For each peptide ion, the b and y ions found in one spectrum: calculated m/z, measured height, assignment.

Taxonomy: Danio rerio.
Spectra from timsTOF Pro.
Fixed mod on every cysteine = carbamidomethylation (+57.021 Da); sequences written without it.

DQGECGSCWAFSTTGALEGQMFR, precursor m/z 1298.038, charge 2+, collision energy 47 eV
322.187 77 y2
430.157 31 b4
453.228 89 y3
590.188 69 b5
638.308 56 y5
734.241 36 b7
767.350 57 y6
880.435 100 y7
894.272 38 b8
951.472 15 y8
1008.493 36 y9
1080.351 62 b9
1109.541 48 y10
1151.388 21 b10
1210.589 33 y11
1298.457 84 b11

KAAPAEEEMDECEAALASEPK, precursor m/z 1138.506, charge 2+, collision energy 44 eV
244.166 57 y2
271.176 54 b3
373.208 72 y3
439.266 100 b5
460.240 42 y4
531.277 33 y5
568.309 55 b6
644.361 15 y6
697.352 13 b7
786.436 51 y8
826.394 18 b8
1072.462 31 b10

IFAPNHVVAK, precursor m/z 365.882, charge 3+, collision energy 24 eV
218.150 25 y2
261.160 33 b2
277.176 30 y5++
317.218 31 y3
332.197 45 b3
334.198 5 y6++
382.724 100 y7++
416.287 52 y4
418.243 35 y8++
439.748 29 b8++
475.266 5 b9++
553.346 22 y5
667.389 40 y6
764.441 76 y7
835.478 29 y8